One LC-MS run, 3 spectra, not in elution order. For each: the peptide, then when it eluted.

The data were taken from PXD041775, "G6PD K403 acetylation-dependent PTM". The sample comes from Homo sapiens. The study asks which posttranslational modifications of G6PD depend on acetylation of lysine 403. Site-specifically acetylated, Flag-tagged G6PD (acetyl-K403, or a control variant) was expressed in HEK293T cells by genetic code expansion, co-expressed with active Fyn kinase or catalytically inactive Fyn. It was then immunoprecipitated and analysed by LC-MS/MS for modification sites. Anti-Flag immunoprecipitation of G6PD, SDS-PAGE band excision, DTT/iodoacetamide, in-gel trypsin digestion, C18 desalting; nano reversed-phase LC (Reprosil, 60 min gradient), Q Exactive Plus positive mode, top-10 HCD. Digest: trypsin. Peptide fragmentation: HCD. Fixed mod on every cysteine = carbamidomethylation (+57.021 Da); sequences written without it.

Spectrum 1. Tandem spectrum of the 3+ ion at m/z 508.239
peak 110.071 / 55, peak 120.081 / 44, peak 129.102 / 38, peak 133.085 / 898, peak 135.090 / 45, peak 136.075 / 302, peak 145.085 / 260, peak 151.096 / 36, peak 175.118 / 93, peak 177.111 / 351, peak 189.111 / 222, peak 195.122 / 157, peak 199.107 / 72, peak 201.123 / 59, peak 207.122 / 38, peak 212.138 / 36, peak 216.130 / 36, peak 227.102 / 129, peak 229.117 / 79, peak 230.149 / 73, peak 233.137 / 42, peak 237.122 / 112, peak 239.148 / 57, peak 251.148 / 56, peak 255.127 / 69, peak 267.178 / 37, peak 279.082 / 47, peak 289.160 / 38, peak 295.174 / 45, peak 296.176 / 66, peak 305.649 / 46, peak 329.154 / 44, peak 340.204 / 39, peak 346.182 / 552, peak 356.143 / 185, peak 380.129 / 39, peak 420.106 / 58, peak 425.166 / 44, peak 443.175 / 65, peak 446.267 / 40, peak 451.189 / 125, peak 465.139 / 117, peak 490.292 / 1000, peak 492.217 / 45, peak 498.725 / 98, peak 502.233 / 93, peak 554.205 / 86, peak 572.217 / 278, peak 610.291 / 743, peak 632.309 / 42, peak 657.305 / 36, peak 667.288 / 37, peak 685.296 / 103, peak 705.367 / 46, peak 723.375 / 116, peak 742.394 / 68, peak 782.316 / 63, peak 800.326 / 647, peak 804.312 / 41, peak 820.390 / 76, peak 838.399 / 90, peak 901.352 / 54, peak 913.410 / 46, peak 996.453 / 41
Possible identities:
- PEESELDLTYGNR: firm, 99%
Peaks accounted for:
ion	m/z
Imm-Y	136.075
y2 2+	145.085
y1	175.118
a2	199.107
internal-LD-CO	201.123
b2	227.102
internal-LD	229.117
y4 2+	255.127
y2	289.160
y5 2+	305.649
y3-NH3	329.154
y3	346.182
b3	356.143
b4-H2O	425.166
b4	443.175
y4-NH3	492.217
parent-H2O 3+	502.233
b5-H2O	554.205
b5	572.217
y5	610.291
a6	657.305
b6-H2O	667.288
b6	685.296
y6-H2O	705.367
y6	723.375
b7-H2O	782.316
b7	800.326
y7-H2O	820.390
y7	838.399
b8	913.410
b9-H2O	996.453
tR = 37.1 min

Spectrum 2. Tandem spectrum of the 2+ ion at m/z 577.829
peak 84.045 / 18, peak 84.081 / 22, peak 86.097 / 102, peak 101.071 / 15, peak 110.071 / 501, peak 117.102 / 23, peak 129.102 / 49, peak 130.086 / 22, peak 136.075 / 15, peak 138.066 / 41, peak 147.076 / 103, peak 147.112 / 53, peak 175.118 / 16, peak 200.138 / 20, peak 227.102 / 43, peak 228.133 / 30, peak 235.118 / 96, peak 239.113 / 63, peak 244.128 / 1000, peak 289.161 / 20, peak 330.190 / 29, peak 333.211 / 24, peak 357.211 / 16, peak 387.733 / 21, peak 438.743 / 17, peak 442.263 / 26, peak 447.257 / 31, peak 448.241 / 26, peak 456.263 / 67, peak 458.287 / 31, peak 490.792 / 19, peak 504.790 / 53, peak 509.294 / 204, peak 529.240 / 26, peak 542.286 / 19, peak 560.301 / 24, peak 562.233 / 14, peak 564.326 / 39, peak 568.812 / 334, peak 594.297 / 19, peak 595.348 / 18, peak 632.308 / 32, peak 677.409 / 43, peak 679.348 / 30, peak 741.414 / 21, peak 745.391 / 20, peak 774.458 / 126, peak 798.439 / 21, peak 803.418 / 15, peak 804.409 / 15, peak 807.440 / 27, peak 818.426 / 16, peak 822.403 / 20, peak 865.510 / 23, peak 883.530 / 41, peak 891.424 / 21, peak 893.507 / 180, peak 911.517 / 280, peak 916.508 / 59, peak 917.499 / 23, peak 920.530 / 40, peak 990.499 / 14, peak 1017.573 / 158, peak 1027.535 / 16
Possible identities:
- HPIKHQGLPQ: good, 90%
Peaks accounted for:
ion	m/z
Imm-Q-NH3	84.045
Imm-K-NH3	84.081
Imm-L/I	86.097
Imm-Q	101.071
Imm-H	110.071
y1	147.076
y2-NH3	227.102
b2	235.118
y2	244.128
b3-H2O	330.190
y3	357.211
b8-H2O 2+	447.257
b8 2+	456.263
b4-H2O	458.287
b9 2+	504.790
y9 2+	509.294
y5	542.286
parent-H2O 2+	568.812
b5-H2O	595.348
y6	679.348
b6	741.414
b7	798.439
y7	807.440
b8-H2O	893.507
b8	911.517
y8	920.530
y9	1017.573
tR = 28.0 min

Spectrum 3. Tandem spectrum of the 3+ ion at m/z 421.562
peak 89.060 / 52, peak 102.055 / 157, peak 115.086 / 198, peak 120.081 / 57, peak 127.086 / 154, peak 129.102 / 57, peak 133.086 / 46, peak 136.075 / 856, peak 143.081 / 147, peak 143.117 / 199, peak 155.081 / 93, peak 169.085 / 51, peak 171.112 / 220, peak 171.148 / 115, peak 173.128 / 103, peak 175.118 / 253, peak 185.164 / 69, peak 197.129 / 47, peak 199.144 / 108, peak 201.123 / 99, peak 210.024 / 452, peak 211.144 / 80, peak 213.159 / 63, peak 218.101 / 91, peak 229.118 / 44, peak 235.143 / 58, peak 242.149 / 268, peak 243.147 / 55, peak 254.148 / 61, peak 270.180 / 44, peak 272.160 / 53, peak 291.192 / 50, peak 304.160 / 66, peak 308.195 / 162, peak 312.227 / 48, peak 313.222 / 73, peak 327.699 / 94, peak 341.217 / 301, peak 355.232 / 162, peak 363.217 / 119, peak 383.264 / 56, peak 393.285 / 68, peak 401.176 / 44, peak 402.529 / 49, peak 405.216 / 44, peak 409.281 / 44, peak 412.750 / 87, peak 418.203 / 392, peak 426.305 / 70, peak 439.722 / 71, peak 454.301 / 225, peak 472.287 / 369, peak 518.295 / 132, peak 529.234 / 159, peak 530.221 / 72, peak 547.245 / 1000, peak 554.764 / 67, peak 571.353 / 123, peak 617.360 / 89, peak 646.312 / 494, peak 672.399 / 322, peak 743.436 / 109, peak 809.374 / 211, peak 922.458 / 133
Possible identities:
- AAVVLYVENER: firm, 99%
Peaks accounted for:
ion	m/z
Imm-E	102.055
a2	115.086
Imm-Y	136.075
b2	143.081
internal-AV-CO	143.117
internal-AV	171.112
internal-VV-CO	171.148
y1	175.118
internal-VL-CO	185.164
internal-VV	199.144
internal-VE-CO	201.123
internal-VL	213.159
internal-VE	229.118
b3	242.149
internal-AVV	270.180
y2	304.160
internal-VVL	312.227
a4	313.222
b4	341.217
internal-AVVL	383.264
y3-NH3	401.176
y3	418.203
a5	426.305
b5	454.301
y4-H2O	529.234
y4-NH3	530.221
y4	547.245
b6	617.360
y5	646.312
y6	809.374
y7	922.458
tR = 38.6 min